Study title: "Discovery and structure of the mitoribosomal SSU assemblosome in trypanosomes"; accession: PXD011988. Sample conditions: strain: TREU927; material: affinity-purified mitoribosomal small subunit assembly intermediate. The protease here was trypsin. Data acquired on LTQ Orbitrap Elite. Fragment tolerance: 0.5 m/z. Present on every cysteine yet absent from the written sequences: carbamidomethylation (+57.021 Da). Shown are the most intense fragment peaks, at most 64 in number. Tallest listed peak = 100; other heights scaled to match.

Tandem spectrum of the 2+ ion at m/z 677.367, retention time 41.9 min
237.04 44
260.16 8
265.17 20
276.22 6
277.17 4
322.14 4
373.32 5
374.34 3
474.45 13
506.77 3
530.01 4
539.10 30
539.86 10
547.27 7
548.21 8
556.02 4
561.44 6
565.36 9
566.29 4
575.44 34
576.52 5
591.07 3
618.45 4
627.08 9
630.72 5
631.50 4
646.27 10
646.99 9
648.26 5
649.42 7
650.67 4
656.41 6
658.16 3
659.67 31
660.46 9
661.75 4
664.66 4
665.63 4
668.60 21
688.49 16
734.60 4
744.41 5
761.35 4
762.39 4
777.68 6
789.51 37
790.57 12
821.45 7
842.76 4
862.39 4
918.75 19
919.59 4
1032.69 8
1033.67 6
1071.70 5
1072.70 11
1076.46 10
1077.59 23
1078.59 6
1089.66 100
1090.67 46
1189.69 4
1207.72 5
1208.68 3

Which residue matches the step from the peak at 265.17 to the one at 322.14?
They sit 56.97 apart, and that matches glycine (G) (residue mass 57.02).

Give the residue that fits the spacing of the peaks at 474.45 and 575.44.
Between the peaks lies a gap of 100.99, matching threonine (T), for which the residue mass is 101.05.

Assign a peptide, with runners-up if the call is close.
TYGNETITTLLK
Chance of being right: 0.99

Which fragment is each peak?
260.16	y2
373.32	y3
474.45	y4
575.44	y5
688.49	y6
789.51	y7
918.75	y8
1032.69	y9
1089.66	y10
627.08	y11²⁺
265.17	b2
322.14	b3
565.36	b5
1207.72	b11
1071.70	y10-H2O
1072.70	y10-NH3
547.27	b5-H2O
548.21	b5-NH3
648.26	b6-H2O
649.42	b6-NH3
761.35	b7-H2O
862.39	b8-H2O
1076.46	b10-H2O
1077.59	b10-NH3
1189.69	b11-H2O
237.04	a2
668.60	precursor-H2O²⁺
566.29	b5 iso1
576.52	y5 iso1
790.57	y7 iso1
919.59	y8 iso1
1033.67	y9 iso1
1078.59	b10-NH3 iso1
1090.67	y10 iso1
1208.68	b11 iso1

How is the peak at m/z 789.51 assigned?
The peak at m/z 789.51 comes from y7, that is, the last 7 residues (TITTLLK), charge 1+.